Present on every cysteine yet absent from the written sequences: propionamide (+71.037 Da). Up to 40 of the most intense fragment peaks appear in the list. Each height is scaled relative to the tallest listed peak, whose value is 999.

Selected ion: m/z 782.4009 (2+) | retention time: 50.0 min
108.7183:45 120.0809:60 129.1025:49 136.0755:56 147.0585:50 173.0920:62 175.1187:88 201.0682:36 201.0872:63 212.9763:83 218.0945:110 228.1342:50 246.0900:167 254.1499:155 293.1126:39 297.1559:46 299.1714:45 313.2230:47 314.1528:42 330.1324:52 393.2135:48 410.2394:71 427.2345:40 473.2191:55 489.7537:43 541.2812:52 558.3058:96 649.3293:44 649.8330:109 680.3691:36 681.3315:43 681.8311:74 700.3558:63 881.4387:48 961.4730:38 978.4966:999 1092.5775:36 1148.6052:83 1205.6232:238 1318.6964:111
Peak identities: {"Y immonium": 136.0755, "y_1": 175.1187, "a_2": 218.0945, "int. LGG": 228.1342, "b_2": 246.0900, "b_5": 473.2191, "y_9^2": 489.7537, "y_6": 680.3691, "y_8": 881.4387, "y_9-NH3": 961.4730, "y_9": 978.4966, "y_11": 1148.6052, "y_12": 1205.6232, "y_13": 1318.6964}
Best candidate: ACLGGLPSNAYSAIR [99%]
Precursor error: -0.2 ppm
Share of listed intensity explained: 58%
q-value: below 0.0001
From protein: Cathepsin F (CTSF, Q0VCU3)
Measured neutral mass: 1562.787 Da

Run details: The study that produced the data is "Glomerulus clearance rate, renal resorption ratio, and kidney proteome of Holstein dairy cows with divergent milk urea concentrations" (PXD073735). This one is from Bos taurus. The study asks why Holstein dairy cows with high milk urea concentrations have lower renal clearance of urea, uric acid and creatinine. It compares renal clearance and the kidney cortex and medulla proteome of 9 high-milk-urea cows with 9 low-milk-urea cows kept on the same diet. Sample conditions: strain: German Holstein; material: kidney cortex and medulla; medium: total mixed ration, 15% crude protein. Protease for the digest: trypsin. Measured on Q Exactive HF.